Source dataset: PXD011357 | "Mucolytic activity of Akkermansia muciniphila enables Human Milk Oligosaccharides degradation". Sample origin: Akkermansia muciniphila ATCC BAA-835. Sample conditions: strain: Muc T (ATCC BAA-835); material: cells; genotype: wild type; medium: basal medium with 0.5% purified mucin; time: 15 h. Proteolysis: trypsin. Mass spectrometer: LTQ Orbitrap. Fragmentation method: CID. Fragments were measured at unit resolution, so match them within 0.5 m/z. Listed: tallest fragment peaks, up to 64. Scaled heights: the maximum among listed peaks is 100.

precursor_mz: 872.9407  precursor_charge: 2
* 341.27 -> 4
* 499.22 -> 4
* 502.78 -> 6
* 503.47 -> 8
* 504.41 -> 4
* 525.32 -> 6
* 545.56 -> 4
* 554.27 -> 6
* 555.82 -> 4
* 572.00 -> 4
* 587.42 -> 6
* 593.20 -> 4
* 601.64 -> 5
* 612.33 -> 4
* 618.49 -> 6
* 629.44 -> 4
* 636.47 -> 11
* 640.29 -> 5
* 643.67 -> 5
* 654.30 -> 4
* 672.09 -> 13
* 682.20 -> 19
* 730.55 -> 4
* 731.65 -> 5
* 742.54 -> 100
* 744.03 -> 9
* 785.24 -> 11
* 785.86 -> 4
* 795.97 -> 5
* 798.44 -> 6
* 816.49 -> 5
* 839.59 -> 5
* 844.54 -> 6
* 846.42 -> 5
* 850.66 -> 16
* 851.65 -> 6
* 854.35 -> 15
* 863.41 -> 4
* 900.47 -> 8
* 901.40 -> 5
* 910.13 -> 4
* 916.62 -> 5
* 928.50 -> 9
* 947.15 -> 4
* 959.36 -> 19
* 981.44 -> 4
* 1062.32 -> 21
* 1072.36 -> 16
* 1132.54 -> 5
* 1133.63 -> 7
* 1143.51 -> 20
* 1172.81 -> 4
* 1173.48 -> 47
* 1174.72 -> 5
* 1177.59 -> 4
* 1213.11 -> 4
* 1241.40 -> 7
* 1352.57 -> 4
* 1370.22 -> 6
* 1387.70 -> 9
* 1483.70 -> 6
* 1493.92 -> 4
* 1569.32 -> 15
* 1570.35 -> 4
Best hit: ESIELPC[Carbamidomethyl]GELLETVR
Est. probability: 0.90
Other possibilities: none
Matched intensity: 12%
Backbone bonds with an ion: 3 of 14
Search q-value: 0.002
Protein: Beta sliding clamp (Amuc_0816, B2UQB4)
Location: 253-267
Organism: Akkermansia muciniphila
Labelled peaks:
554.27,b_5-H2O
572.00,b_5
643.67,y_11++
1173.48,y_10
1241.40,b_11
1352.57,b_12-H2O